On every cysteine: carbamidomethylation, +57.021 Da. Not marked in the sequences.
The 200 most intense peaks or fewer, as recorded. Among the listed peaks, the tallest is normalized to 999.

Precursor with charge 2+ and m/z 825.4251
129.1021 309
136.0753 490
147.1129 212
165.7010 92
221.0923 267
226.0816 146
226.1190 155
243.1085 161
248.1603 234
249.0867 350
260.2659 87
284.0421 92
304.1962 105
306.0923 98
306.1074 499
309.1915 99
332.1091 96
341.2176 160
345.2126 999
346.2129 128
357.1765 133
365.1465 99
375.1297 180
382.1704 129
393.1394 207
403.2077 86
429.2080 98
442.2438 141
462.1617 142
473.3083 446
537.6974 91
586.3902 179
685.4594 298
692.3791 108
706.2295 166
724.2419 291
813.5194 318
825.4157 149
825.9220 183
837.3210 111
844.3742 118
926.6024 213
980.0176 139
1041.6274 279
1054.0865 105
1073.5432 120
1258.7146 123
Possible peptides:
1. (+27.99)-GYGSSEDIQVLKPTK (probable)
Modified residues: formylation on the N-terminus | Theoretical neutral mass: 1648.8308 Da | Error: +2.9 ppm | Precursor neutral mass: 1648.836 Da | Order not shown by the fragments: G1-Y2, S5-E6
Ions assigned:
147.1129 → y1 +K
248.1603 → y2 +T
345.2126 → y3 +P
473.3083 → y4 +K
586.3902 → y5 +L
685.4594 → y6 +V
813.5194 → y7 +Q
926.6024 → y8 +I
1041.6274 → y9 +D
249.0867 → b2 +(+27.99)-GY
306.1074 → b3 +G
393.1394 → b4 +S
724.2419 → b7 +SED
837.3210 → b8 +I
129.1021 → y1-H2O
692.3791 → y13-H2O++
375.1297 → b4-H2O
462.1617 → b5-H2O
706.2295 → b7-H2O
221.0923 → a2
365.1465 → a4
825.4157 → prec++
332.1091 → int(SED)
341.2176 → int(IQV)
357.1765 → int(DIQ)
136.0753 → Imm-Y
346.2129 → y3 13C
825.9220 → prec++ 13C

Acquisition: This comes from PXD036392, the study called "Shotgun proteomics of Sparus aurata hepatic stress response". This one is from Sparus aurata. The proteins underwent trypsin digestion. Acquisition instrument: Q Exactive.